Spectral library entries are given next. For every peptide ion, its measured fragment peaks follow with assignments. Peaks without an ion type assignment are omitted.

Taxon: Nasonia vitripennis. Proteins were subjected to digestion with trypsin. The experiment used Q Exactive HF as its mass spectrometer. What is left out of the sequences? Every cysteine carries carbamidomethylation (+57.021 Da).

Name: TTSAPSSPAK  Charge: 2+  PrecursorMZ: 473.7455
    70.066:0.04 Imm-P
    74.061:0.17 a_1
    84.081:0.55 Imm-K-NH3
    101.108:0.02 Imm-K
    129.102:0.87 y_1-H2O
    130.086:0.67 y_1-NH3
    141.066:0.03 int. SA-H2O
    147.112:0.40 y_1
    159.076:0.09 int. SA
    161.092:0.04 int. TS-CO
    171.077:0.15 int. TS-H2O
    175.107:0.68 a_2
    185.092:0.19 b_2-H2O
    189.087:0.04 int. TS
    203.102:0.53 b_2
    218.149:0.03 y_2
    272.125:0.27 b_3-H2O
    293.663:0.26 y_6++
    297.193:0.03 y_3-H2O
    315.203:0.28 y_3
    343.161:0.12 b_4-H2O
    363.693:0.04 y_8-H2O++
    402.234:0.08 y_4
    465.228:0.03 parent-NH3++
    489.267:0.04 y_5
    568.305:0.03 y_6-H2O
    586.319:1.00 y_6
    657.352:0.18 y_7
    744.388:0.70 y_8
Match probability: 99%